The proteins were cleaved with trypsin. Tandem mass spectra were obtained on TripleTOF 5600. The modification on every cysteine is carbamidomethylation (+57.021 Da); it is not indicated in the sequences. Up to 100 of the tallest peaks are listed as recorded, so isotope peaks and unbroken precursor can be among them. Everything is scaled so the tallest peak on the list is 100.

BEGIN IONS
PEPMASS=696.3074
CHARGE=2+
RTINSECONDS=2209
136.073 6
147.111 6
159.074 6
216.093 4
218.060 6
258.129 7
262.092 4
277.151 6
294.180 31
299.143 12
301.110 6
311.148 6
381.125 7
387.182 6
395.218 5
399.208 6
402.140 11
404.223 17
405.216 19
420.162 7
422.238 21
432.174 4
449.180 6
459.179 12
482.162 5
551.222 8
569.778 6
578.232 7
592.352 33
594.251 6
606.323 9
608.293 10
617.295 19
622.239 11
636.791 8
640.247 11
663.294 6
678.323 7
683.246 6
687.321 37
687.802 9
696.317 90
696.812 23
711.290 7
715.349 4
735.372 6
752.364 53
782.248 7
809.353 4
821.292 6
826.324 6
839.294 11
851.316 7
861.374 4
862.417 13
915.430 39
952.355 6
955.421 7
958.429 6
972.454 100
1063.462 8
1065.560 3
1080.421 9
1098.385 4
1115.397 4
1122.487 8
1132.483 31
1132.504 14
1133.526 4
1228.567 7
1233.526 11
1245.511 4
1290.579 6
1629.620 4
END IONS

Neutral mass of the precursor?
1390.600 Da, the result of (m/z minus 1.00728) times 2.

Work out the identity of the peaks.
972.45: y8; 752.36: y6; 915.43: y7; 592.35: y5; 1132.48: y9; 294.18: y2; 422.24: y3; 405.22: y3-NH3; 402.14: b4-H2O; 839.29: b8-H2O; 622.24: b6-H2O; 1233.53: y10; 640.25: b6; 1080.42: b10-H2O; 687.80: prec-NH3++; 636.79: y11-H2O++; 782.25: b7-H2O; 420.16: b4; 955.42: y8-NH3; 1290.58: y11; 952.36: b9-H2O; 147.11: y1; 159.07: b2; 277.15: y2-NH3; 136.07: immonium Y; 218.06: int. CG; 1245.51: b11

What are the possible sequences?
TGTCGYCGLQFK
Est. probability: 0.99

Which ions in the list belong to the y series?
y1, y2, y3, y5, y6, y7, y8, y9, y10 and y11.

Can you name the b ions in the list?
b2, b4, b6 and b11.

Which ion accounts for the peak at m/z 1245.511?
Peak at m/z 1245.511, assigned b11: the first 11 residues (TGTCGYCGLQF), charge 1+.